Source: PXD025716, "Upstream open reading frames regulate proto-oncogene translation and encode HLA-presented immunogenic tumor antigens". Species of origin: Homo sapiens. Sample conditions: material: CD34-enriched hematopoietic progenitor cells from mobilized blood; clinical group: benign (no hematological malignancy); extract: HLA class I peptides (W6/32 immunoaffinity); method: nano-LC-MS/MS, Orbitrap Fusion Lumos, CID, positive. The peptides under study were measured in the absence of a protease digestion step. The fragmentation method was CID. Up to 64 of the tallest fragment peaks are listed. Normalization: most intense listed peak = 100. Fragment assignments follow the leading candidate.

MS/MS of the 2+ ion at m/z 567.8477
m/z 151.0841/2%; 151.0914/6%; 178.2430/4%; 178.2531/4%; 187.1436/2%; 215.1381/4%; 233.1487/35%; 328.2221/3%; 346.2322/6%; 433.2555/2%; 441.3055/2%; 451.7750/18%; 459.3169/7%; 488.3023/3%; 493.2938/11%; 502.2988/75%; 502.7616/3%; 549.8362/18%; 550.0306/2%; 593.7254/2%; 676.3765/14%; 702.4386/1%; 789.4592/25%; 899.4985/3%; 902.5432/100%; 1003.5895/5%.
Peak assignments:
| m/z | ion |
|---|---|
| 215.1381 | y2-H2O |
| 233.1487 | y2 |
| 328.2221 | y3-H2O |
| 346.2322 | y3 |
| 433.2555 | b3 |
| 441.3055 | y4-H2O |
| 451.7750 | b8²⁺ |
| 459.3169 | y4 |
| 493.2938 | b9-H2O²⁺ |
| 502.2988 | b9²⁺ |
| 676.3765 | b6 |
| 702.4386 | y7 |
| 789.4592 | b7 |
| 902.5432 | b8 |
| 1003.5895 | b9 |
Possible sequences:
1. RLYSGVLITL: 99%
Share of listed intensity explained: 86%
Bond coverage: 5 of 9
Residues the ladder does not order: R1-Y3, S4-V6